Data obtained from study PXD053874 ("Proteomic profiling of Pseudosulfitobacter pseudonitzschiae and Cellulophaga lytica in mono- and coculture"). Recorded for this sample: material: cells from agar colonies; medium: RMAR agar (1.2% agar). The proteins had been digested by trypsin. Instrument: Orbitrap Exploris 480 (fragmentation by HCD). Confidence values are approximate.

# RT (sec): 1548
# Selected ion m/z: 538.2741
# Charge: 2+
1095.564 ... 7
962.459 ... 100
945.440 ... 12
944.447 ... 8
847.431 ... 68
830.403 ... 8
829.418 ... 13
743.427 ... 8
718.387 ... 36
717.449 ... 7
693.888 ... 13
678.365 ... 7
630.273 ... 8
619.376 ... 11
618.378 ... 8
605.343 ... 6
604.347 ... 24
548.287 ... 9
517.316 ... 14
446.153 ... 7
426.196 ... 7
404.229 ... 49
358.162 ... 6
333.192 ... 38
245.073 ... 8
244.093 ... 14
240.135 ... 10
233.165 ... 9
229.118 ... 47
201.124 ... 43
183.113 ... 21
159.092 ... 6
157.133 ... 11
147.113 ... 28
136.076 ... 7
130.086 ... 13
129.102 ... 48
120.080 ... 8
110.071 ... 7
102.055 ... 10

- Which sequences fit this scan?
  LDENSIAWK (99%)

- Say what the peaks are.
  147.113  y(1)
333.192  y(2)
404.229  y(3)
517.316  y(4)
604.347  y(5)
718.387  y(6)
847.431  y(7)
962.459  y(8)
229.118  b(2)
358.162  b(3)
129.102  y(1)-H2O
130.086  y(1)-NH3
829.418  y(7)-H2O
830.403  y(7)-NH3
944.447  y(8)-H2O
945.440  y(8)-NH3
201.124  a(2)
244.093  EN internal
446.153  DENS internal
102.055  Imm-E
159.092  Imm-W

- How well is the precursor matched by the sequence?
  The m/z calculates to 538.2746, so the error is -0.9 ppm.

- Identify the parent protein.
  Enoyl-[acyl-carrier-protein] reductase [NADH] (Celly_3288, F0RF88, Cellulophaga lytica), residues 17 to 25.

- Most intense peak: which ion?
  Assignment for m/z 962.459: y(8), i.e. the last 8 residues (DENSIAWK), charge 1+.